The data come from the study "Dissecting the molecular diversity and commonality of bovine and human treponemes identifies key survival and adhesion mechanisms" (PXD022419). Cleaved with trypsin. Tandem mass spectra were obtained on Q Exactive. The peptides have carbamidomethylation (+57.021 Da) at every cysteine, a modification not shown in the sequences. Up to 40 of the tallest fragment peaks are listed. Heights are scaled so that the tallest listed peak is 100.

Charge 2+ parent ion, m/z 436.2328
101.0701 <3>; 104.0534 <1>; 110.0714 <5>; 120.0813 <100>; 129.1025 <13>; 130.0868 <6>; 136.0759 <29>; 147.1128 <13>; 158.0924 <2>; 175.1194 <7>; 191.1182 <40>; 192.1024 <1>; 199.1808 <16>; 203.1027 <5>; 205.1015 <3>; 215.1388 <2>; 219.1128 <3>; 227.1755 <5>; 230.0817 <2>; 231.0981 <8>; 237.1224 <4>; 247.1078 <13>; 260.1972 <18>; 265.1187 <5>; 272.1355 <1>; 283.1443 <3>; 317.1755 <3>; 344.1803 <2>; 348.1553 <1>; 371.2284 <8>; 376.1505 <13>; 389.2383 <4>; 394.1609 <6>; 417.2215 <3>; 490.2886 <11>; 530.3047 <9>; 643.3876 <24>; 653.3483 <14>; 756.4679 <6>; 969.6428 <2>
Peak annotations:
m/z 147.1128: y(1)
m/z 260.1972: y(2)
m/z 389.2383: y(3)
m/z 490.2886: y(4)
m/z 653.3483: y(5)
m/z 219.1128: b(2)
m/z 129.1025: y(1)-H2O
m/z 130.0868: y(1)-NH3
m/z 371.2284: y(3)-H2O
m/z 191.1182: a(2)
m/z 203.1027: internal TE-CO
m/z 231.0981: internal TE
m/z 237.1224: internal YT-CO
m/z 247.1078: internal YT-H2O
m/z 265.1187: internal YT
m/z 344.1803: internal TEL
m/z 376.1505: internal YTE-H2O
m/z 394.1609: internal YTE
m/z 120.0813: F immonium
m/z 136.0759: Y immonium
Proposed peptide: AFYTELK - high, 99%
Molecular formula: C42H62N8O12; Calculated monoisotopic mass: 870.4487 Da; Mass error: +2.7 ppm; Share of listed intensity explained: 76%; Backbone bonds with an ion: 5 of 6; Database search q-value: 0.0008; Source protein: Alanine--tRNA ligase (alaS, S6A904); Residues: 345-351; Measured neutral mass: 870.451 Da; Stretches of unproven order: A1-F2